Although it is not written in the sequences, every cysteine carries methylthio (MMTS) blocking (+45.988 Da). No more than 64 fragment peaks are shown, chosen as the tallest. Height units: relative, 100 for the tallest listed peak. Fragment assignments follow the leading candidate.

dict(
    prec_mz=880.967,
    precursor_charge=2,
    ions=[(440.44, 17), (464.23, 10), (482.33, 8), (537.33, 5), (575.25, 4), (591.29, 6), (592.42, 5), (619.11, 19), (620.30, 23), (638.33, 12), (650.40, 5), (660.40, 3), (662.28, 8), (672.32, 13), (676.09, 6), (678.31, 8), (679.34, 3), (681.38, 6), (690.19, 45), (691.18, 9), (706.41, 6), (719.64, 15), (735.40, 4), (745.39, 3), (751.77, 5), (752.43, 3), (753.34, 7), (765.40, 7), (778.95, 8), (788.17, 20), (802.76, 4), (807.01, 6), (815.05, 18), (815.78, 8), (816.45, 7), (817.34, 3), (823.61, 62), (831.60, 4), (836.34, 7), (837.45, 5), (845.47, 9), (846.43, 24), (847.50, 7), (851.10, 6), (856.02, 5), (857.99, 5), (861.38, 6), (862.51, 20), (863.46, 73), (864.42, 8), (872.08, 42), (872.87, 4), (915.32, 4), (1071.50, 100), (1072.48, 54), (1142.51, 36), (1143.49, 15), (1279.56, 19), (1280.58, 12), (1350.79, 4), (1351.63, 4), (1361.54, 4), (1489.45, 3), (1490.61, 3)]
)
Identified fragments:
y7: 846.43
y9 +PK: 1071.50
y10 +A: 1142.51
y11 +H: 1279.56
y12 +A: 1350.79
y13(2+) +S: 719.64
y14(2+) +H: 788.17
y15(2+) +A: 823.61
b6: 619.11
b7 +A: 690.19
b9 +PK: 915.32
b13: 1361.54
y14-H2O(2+): 778.95
a7: 662.28
b13-H2O(2+) or b7-H2O: 672.32
parent-H2O(2+): 872.08
b7+i: 691.18
y7+i: 847.50
y9+i: 1072.48
y10+i: 1143.49
y11+i: 1280.58
y12+i: 1351.63
Top hit: DAHSAHAPKPVIHQPR
Match confidence: high, 99%
PTMs: none; Molecular formula: C77H121N27O21; Calculated mass: 1759.9230 Da; Bonds covered: 9 of 15; Protein match: Death-associated protein 1 (BEMITA_LOCUS9020, A0A9P0CAE4); Protein's organism: Bemisia tabaci; Observed mass: 1759.919 Da

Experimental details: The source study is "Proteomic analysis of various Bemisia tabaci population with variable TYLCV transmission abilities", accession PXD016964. Sample: Bemisia tabaci. Whole-body proteomes of nine laboratory-reared whitefly populations from two cryptic species (MEAM1 and MED) differing in their ability to transmit Tomato yellow leaf curl virus were compared. The aim was to find insect and bacterial symbiont proteins associated with efficient virus transmission, with three biological and three technical replicates per population. Peptides were generated by digestion with trypsin. The peptides were measured on LTQ Orbitrap Velos. Expect fragment mass errors of up to 0.5 m/z.